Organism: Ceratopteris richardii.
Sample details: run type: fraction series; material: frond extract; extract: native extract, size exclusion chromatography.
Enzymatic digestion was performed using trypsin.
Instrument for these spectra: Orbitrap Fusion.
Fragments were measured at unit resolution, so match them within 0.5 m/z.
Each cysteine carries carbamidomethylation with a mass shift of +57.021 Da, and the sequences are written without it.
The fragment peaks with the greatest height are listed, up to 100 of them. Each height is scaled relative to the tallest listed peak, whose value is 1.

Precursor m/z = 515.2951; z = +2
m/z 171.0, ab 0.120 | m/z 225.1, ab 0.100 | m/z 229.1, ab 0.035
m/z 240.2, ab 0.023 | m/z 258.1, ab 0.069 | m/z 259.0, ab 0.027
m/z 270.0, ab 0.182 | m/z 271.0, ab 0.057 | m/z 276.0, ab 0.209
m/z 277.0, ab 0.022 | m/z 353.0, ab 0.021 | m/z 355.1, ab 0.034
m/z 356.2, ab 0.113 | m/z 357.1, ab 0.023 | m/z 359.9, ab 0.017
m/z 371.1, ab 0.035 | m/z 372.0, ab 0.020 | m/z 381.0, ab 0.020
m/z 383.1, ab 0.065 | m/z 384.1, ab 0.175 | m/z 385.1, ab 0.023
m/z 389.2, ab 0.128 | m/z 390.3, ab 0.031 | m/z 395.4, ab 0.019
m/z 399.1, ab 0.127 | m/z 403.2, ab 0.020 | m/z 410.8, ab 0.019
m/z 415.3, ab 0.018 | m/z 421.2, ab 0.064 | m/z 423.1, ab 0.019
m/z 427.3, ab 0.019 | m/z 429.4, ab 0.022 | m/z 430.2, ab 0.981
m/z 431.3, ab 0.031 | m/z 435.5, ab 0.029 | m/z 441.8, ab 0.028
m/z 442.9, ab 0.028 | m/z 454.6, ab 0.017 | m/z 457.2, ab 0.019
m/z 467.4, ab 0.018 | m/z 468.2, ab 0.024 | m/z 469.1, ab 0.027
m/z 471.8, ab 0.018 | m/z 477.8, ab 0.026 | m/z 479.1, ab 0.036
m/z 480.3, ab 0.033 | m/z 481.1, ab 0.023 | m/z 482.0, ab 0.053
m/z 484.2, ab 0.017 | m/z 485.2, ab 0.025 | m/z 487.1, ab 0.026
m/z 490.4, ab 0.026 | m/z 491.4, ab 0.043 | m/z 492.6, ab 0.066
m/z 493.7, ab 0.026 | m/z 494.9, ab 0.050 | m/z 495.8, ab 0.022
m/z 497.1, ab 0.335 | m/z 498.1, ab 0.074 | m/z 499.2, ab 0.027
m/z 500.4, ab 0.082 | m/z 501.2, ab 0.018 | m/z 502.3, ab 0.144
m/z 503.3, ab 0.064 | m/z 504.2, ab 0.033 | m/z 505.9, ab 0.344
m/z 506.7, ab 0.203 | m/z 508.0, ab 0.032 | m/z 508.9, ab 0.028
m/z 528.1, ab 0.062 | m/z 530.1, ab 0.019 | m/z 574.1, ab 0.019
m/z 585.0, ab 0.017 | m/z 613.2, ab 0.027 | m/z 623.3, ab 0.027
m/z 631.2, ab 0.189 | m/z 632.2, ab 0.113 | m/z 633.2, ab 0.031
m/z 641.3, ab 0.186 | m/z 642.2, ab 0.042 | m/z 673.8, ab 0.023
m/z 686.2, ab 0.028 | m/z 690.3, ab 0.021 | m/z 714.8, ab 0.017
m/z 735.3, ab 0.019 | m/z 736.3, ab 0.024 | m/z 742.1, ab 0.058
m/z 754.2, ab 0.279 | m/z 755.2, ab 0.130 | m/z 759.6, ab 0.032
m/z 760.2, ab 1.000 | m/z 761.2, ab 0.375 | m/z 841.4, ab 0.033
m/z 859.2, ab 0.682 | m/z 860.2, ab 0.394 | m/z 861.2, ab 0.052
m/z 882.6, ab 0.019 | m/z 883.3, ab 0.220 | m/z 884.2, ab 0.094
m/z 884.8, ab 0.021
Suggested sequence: GLVEELLEK - 99%
Modified residues: none; Theoretical neutral mass: 1028.5754 Da; Precursor error: +0.3 ppm; Matched intensity: 66%; Bond coverage: 7 of 8; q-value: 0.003; Taxon: Ceratopteris richardii; Measured neutral mass: 1028.576 Da; Peptide ends: one end was not made by the enzyme
Marked peaks:
171.0 b(2)
270.0 b(3)
276.0 y(2)
389.2 y(3)
390.3 y(3) isotope
399.1 b(4)
430.2 y(7)²⁺
485.2 y(4)-NH3
502.3 y(4)
503.3 y(4) isotope
505.9 p-H2O²⁺
528.1 b(5)
623.3 b(6)-H2O
631.2 y(5)
641.3 b(6)
642.2 b(6) isotope
736.3 b(7)-H2O
754.2 b(7)
755.2 b(7) isotope
760.2 y(6)
761.2 y(6) isotope
841.4 y(7)-H2O
859.2 y(7)
860.2 y(7) isotope
883.3 b(8)
884.2 b(8) isotope